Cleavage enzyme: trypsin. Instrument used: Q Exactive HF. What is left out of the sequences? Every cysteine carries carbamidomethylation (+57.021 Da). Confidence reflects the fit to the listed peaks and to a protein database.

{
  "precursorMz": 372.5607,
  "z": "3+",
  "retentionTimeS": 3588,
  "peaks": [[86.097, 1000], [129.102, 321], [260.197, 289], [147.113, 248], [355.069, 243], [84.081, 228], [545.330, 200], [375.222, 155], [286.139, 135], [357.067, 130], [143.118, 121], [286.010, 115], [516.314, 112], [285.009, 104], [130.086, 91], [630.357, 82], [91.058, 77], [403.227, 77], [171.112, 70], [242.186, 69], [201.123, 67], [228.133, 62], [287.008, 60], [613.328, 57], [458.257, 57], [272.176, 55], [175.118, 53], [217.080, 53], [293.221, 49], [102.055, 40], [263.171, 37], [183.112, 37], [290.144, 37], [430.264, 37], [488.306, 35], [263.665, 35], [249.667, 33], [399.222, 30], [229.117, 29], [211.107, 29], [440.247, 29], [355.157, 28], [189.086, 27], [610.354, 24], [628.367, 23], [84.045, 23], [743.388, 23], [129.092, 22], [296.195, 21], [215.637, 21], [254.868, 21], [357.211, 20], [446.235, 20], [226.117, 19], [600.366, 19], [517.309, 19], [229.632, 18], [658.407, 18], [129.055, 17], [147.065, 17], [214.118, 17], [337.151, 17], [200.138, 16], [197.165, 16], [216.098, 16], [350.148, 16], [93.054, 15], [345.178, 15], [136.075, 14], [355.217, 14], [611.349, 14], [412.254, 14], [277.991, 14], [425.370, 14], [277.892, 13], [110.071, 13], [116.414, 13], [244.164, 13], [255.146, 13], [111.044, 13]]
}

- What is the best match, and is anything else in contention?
  1. LKSELGIDIK [firm]

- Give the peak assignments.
  - 86.097: L/I immonium
- 129.102: y1-H2O
- 260.197: y2
- 147.113: y1
- 84.081: K-NH3 immonium
- 545.330: y5
- 375.222: y3
- 286.139: int(GID)
- 143.118: int(LG-CO)
- 130.086: y1-NH3
- 171.112: int(LG)
- 242.186: b2
- 201.123: int(ID-CO)
- 458.257: b4
- 217.080: int(SE)
- 102.055: E immonium
- 430.264: a4
- 488.306: y4
- 399.222: int(LGID)
- 229.117: int(ID)
- 440.247: b4-H2O
- 189.086: int(SE-CO)
- 610.354: b6-H2O
- 628.367: b6
- 84.045: E-H2O immonium
- 357.211: y3-H2O
- 600.366: a6
- 229.632: b4++
- 658.407: y6
- 345.178: int(KSE)
- 611.349: b6-NH3

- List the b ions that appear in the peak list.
  b2, b4 and b6.